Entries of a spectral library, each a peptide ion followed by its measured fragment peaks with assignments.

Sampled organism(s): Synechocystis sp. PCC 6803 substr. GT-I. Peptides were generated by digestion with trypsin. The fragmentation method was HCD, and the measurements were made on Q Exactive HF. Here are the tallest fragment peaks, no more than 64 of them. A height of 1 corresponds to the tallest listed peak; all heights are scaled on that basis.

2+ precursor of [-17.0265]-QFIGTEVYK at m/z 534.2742
80.055/0.018
84.045/0.024 a1
84.081/0.035 imm. K-NH3
86.097/1.000 imm. L/I
89.060/0.039
120.081/0.150 imm. F
129.102/0.066 y1-H2O
130.086/0.037 y1-NH3
133.086/0.033
136.076/0.069 imm. Y
141.066/0.021 internal GT-H2O
147.113/0.101 y1
159.077/0.026 internal GT
166.086/0.022
167.082/0.031
171.113/0.044 internal IG
173.129/0.270
183.149/0.018
185.129/0.049
199.108/0.021
201.124/0.080 internal EV-CO
211.316/0.018
211.331/0.029
217.134/0.018
224.103/0.018
229.119/0.026 internal EV
230.129/0.028
231.113/0.119 a2
233.165/0.039 internal FI-CO
258.124/0.050
259.108/0.029 b2
261.160/0.072 internal FI
270.109/0.031 internal GTE-H2O
274.119/0.019
277.118/0.030
288.119/0.038 internal GTE
294.182/0.021
310.176/0.146 y2
332.197/0.105
344.198/0.049 a3
371.121/0.018
372.192/0.038 b3
387.187/0.035 internal GTEV
396.218/0.046 y7-H2O(2+)
401.749/0.022
405.193/0.022
405.224/0.019 y7(2+)
409.244/0.047 y3
429.214/0.019 b4
433.246/0.056
498.272/0.024
512.251/0.027 b5-H2O
538.288/0.066 y4
639.334/0.060 y5
641.293/0.022 b6-H2O
678.346/0.114 y6-H2O
696.357/0.499 y6
768.400/0.045
769.422/0.022
801.489/0.018
809.442/0.041 y7
865.486/0.020
866.487/0.021
867.478/0.048
Estimated confidence: 99%

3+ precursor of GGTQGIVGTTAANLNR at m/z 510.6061
113.071/0.062
129.103/0.031
141.066/0.074 internal GT-H2O
143.082/0.065 internal AA
143.118/0.108 internal GI-CO
145.097/0.134 internal TA-CO
158.093/0.031 y1-NH3
159.077/0.033 internal GT
167.082/0.033
170.092/0.102
171.113/0.081 internal GI
173.092/0.089 internal TA
175.119/0.164 y1
185.092/0.033
186.087/0.058 internal QG
198.087/0.111 b3-H2O
212.103/0.097 internal TQ-H2O
215.114/0.120
216.099/0.096 b3
224.103/0.099
230.113/0.057 internal TQ
272.136/0.066 y2-NH3
289.162/0.176 y2
299.172/0.094 internal QGI
326.146/0.132 b4-H2O
341.182/0.032
344.157/0.050 b4
361.695/0.032
366.141/0.033
385.220/0.071 y3-NH3
402.246/0.210 y3
409.710/0.120
412.722/0.099
418.716/0.102
447.231/0.081
450.239/0.066 y9-H2O(2+)
479.226/0.090
486.268/0.059 a6
490.768/0.066
496.252/0.135 b6-H2O
499.262/0.086 y4-NH3
499.773/0.057 y10-H2O(2+)
514.264/0.053 b6
516.289/0.747 y4
527.257/0.065
562.259/0.139
570.300/0.081 y5-NH3
578.294/0.057
587.326/1.000 y5
595.318/0.089 b7-H2O
613.321/0.078
633.295/0.064
641.339/0.082 y6-NH3
652.344/0.053 b8-H2O
658.364/0.622 y6
680.462/0.041
759.411/0.298 y7
836.427/0.032
854.436/0.054 b10-H2O
860.459/0.069 y8
881.457/0.068
899.472/0.093 y9-H2O
917.482/0.181 y9
998.539/0.067 y10-H2O
Estimated confidence: 99%

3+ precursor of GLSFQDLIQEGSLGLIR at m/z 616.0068
133.086/0.350
143.118/0.655 a2
155.099/0.068
169.097/0.097
171.113/0.276 b2
175.119/0.282 y1
177.112/0.149
178.053/0.097
199.181/0.060 internal LI-CO
201.124/0.134 internal LS
207.113/0.113 internal SF-CO
210.026/0.344
223.108/0.103
227.175/0.076 internal LI
229.118/0.107 internal DL
233.165/0.288
235.108/0.086 internal SF
240.134/0.107 b3-H2O
241.082/0.086
242.150/0.079 internal IQ
244.092/0.120 internal QD
258.109/0.154 internal QE
258.145/0.161 b3
259.181/0.063
261.160/0.262
270.145/0.080
276.134/0.062 internal FQ
288.203/0.164 y2
304.191/0.078
342.201/0.054 internal DLI
357.177/0.083 internal QDL
363.166/0.065 internal SFQ
386.220/0.069
387.202/0.079 b4-H2O
391.161/0.071 internal FQD
401.286/0.086 y3
458.309/1.000 y4
468.768/0.046
477.772/0.290 y9-H2O(2+)
478.194/0.130 internal SFQD
571.393/0.336 y5
573.266/0.082
591.279/0.119
630.287/0.139 b6-H2O
648.299/0.177 b6
658.425/0.253 y6
696.376/0.038
715.446/0.945 y7
743.372/0.180 b7-H2O
761.382/0.237 b7
771.436/0.288
826.477/0.126 y8-H2O
844.489/0.833 y8
856.456/0.038 b8-H2O
858.469/0.314
874.466/0.078 b8
892.497/0.095
954.536/0.129 y9-H2O
955.526/0.265 y9-NH3
960.530/0.177
971.551/0.277
972.549/0.677 y9
1085.628/0.129 y10
1313.737/0.059 y12
Estimated confidence: 99%

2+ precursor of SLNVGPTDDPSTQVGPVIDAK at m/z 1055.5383
147.113/0.069 y1
173.129/0.157 a2
186.124/0.150 internal NV-CO
201.124/0.176 b2
209.504/0.096
214.119/0.110 internal NV
218.150/0.255 y2
256.129/0.054 internal GPT
271.141/0.039 internal NVG
287.172/0.040 a3
314.135/0.041 internal PTD
315.166/0.710 b3
333.177/0.342 y3
371.156/0.079 internal GPTD
372.188/0.045
386.240/0.173 a4
412.219/0.051
414.234/0.125 b4
426.235/0.061
429.162/0.221 internal PTDD
443.262/0.041 a5
446.261/0.216 y4
453.246/0.045 b5-H2O
454.228/0.067 b5-NH3
468.174/0.049
470.224/0.038
471.257/0.102 b5
486.183/0.192
513.266/0.060 internal PSTQV
567.242/0.039
585.252/0.075
606.336/0.042 y12(2+)
642.383/0.236 y6
699.293/0.046
699.404/0.812 y7
798.472/0.268 y8
820.413/0.252 y16(2+)
839.917/0.051 y17-H2O(2+)
840.418/0.064 y17-NH3(2+)
848.923/0.278 y17(2+)
898.456/0.091 y18(2+)
899.474/0.072
909.506/0.060 y9-NH3
926.531/0.098 y9
941.423/0.049
980.434/0.045
994.521/0.073
998.441/0.113
1027.580/0.092 y10
1047.526/0.043
1114.614/0.055 y11
1211.665/1.000 y12
1326.692/0.231 y13
1394.649/0.052 b14-NH3
1411.663/0.044 b14
1422.672/0.045
1441.716/0.124 y14
1479.695/0.072
1542.764/0.047 y15
1543.774/0.057 y15 isotope
1639.819/0.365 y16
1678.830/0.045 y17-H2O
1679.825/0.063 y17-NH3
1696.842/0.542 y17
Estimated confidence: 99%